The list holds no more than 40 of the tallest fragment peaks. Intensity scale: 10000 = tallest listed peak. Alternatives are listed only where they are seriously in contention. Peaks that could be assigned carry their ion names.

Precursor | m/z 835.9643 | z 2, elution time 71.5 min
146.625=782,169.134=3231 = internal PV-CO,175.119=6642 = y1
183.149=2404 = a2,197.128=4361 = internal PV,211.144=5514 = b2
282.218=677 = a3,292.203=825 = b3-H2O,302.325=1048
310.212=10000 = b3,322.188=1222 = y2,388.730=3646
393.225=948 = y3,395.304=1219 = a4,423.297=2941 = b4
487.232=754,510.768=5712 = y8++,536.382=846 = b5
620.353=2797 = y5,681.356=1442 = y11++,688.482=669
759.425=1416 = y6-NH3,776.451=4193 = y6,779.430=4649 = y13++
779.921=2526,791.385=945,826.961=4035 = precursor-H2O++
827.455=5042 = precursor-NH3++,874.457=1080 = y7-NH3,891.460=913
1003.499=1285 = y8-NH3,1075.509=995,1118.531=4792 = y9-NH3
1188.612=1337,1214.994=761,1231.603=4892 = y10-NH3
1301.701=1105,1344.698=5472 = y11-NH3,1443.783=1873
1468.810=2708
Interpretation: LPVLLDEDRVQAFR (confidence 99%)
PTMs: none; Chemical formula: C75H123N21O22; Calculated monoisotopic mass: 1669.9152 Da; Precursor mass error: -0.7 ppm; Matched intensity: 81%; Bonds covered: 11 of 13; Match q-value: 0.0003; Protein's organism: Mus musculus; Measured neutral mass: 1669.914 Da; Residues the ladder does not order: E7-D8, V10-Q11

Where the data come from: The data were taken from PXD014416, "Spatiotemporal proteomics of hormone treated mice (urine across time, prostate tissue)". The sample is from Mus musculus. The sample: material: prostate; treatment: untreated; time: 8 weeks. enzyme=trypsin. How were the spectra acquired? On Q Exactive, using HCD.